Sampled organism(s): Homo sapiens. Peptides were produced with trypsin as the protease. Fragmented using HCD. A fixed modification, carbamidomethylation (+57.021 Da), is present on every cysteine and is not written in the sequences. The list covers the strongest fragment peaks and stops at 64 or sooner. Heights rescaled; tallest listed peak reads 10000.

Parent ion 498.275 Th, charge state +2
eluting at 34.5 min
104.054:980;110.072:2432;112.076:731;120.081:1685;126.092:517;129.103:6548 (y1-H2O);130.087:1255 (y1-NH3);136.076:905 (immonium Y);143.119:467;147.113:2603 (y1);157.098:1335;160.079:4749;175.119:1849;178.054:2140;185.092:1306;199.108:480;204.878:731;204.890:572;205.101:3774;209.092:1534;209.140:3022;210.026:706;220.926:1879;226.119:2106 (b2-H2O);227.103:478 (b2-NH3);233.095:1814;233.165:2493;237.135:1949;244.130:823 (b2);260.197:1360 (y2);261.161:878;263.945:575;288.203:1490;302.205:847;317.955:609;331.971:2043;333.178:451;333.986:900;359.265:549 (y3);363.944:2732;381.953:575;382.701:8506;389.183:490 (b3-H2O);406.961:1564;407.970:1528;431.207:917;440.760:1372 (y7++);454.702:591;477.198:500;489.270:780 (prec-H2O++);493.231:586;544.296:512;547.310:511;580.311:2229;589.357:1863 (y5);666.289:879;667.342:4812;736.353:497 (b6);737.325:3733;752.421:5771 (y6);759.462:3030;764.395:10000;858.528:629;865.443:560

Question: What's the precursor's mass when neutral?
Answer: A neutral mass of 994.535 Da follows from (m/z − 1.00728) × 2.

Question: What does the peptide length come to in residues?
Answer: Number of residues: 8.

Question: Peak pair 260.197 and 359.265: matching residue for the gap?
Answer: The separation is 99.068, consistent with valine (V) at residue mass 99.068.

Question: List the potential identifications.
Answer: DKYTEVLK - 0.99

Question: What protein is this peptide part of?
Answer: Large ribosomal subunit protein uL13 (RPL13A, P40429), residues 190 to 197.